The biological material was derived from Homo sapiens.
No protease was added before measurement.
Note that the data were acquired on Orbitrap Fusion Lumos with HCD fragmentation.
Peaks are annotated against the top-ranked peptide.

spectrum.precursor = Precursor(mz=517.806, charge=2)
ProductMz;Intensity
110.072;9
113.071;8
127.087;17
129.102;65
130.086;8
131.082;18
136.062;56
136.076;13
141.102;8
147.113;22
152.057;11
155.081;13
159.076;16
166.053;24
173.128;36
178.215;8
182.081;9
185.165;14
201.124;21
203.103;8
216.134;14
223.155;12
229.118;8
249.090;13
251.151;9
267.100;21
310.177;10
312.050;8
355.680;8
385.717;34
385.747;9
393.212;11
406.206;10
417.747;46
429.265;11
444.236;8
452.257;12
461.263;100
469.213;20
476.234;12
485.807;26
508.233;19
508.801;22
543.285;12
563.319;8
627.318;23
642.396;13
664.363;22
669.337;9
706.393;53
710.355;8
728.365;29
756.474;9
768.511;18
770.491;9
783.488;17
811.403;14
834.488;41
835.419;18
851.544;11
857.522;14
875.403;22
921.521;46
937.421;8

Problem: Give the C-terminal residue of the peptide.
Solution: Methionine, M.

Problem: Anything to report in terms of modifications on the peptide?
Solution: Yes, it bears oxidation on M9.

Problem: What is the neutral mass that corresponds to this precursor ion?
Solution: Using (m/z − 1.00728) × 2, the mass is 1033.597 Da.

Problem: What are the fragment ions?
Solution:
  166.053 y1
  173.128 a2
  201.124 b2
  203.103 y2-CH4SO
  249.090 y2-H2O
  267.100 y2
  385.747 y7-CH4SO²⁺
  417.747 y7²⁺
  429.265 y8-CH4SO²⁺
  452.257 y8-H2O²⁺
  461.263 y8²⁺
  485.807 parent-CH4SO²⁺
  508.801 parent-H2O²⁺
  642.396 y6-CH4SO
  706.393 y6
  768.511 b7
  770.491 y7-CH4SO
  834.488 y7
  851.544 b8-H2O
  857.522 y8-CH4SO
  921.521 y8

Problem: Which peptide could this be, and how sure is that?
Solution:
1. ISKGRILTM(ox), 0.99

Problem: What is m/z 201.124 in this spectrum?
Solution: That peak, m/z 201.124, is b2: the first 2 residues (IS), charge 1+.